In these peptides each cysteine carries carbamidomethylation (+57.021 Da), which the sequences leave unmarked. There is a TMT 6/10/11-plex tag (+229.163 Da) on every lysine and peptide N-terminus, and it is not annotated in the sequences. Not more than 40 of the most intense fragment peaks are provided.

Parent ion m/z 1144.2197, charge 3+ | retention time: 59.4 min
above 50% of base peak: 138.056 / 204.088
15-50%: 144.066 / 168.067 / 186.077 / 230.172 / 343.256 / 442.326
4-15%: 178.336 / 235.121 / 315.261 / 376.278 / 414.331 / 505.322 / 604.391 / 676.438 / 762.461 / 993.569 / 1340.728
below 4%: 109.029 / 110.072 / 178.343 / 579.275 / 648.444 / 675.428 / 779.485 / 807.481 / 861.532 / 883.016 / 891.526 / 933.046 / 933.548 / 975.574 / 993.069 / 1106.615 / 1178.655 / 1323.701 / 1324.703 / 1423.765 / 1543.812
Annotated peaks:
y1 376.278
y2 505.322
y3 604.391
y4 675.428
y5 762.461
y6 861.532
y7 975.574
y8 1106.615
y10 1340.728
b1 343.256
b2 442.326
b4 676.438
b5 807.481
b9 1178.655
y10-NH3 1323.701
a1 315.261
a2 414.331
a4 648.444
a5 779.485
HexNAc fragment oxonium 138.056
HexNAc fragment oxonium 144.066
HexNAc-2H2O oxonium 168.067
HexNAc-H2O oxonium 186.077
HexNAc oxonium 204.088
Y0^2+ 891.526
Y1^2+ 993.069
internal-PH 235.121
internal-PHMNV 579.275
immonium H 110.072
intact tag 230.172
Y1^2+ isotope 993.569
y10-NH3 isotope 1324.703
Match: LVPHMNVSAVEK, glycosylated (about 1648 Da of glycan, composition uncertain), taking the precursor as the M+1 isotope peak
Conf.: 90%

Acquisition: The study covers Homo sapiens and Rattus norvegicus. Digested with trypsin. Setup: Orbitrap Fusion Lumos, HCD.